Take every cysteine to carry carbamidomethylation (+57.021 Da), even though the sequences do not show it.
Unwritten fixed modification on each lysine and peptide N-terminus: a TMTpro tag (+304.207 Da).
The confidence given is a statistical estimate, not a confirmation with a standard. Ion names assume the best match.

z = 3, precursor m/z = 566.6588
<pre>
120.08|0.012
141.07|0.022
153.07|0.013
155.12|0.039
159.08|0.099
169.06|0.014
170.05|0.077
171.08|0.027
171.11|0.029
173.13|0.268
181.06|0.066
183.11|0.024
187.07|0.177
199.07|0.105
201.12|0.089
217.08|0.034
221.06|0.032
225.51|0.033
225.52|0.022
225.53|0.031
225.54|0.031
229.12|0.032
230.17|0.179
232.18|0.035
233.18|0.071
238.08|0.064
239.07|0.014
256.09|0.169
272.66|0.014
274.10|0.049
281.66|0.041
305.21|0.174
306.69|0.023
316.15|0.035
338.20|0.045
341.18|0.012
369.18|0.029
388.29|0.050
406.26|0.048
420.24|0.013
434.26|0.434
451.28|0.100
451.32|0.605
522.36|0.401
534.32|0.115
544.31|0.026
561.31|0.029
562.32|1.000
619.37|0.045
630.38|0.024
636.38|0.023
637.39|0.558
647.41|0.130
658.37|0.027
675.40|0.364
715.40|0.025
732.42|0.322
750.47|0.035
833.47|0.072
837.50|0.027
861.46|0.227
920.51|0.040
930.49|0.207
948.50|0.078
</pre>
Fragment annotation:
451.32 y1
522.36 y2
637.39 y3
750.47 y4
837.50 y5
434.26 b1
562.32 b2
675.40 b3
732.42 b4
861.46 b5
948.50 b6
619.37 y3-H2O
544.31 b2-H2O
658.37 b3-NH3
715.40 b4-NH3
930.49 b6-H2O
406.26 a1
534.32 a2
647.41 a3
833.47 a5
920.51 a6
159.08 internal GE-CO
169.06 internal GE-H2O
171.11 internal LG
173.13 internal SI-CO
183.11 internal SI-H2O
187.07 internal GE
199.07 internal ES-H2O
201.12 internal SI
217.08 internal ES
229.12 internal ID
256.09 internal GES-H2O
274.10 internal GES
316.15 internal SID
305.21 whole tag
Top candidate: EQLGESIDAK
Confidence: secure
Alternatives: none
Elemental formula: C61[13C]14H126N14[15N]4O25; Calculated mass: 1696.9493 Da; Bonds covered: 9 of 9; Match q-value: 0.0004; Precursor neutral mass: 1696.955 Da

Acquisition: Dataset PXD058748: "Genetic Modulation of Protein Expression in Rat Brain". Organism(s): Rattus norvegicus. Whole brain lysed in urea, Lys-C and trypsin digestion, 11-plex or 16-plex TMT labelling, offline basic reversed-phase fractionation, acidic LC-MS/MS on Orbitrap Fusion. The sample: material: whole brain. Protease: trypsin. Recorded with HCD fragmentation (instrument: Orbitrap Fusion).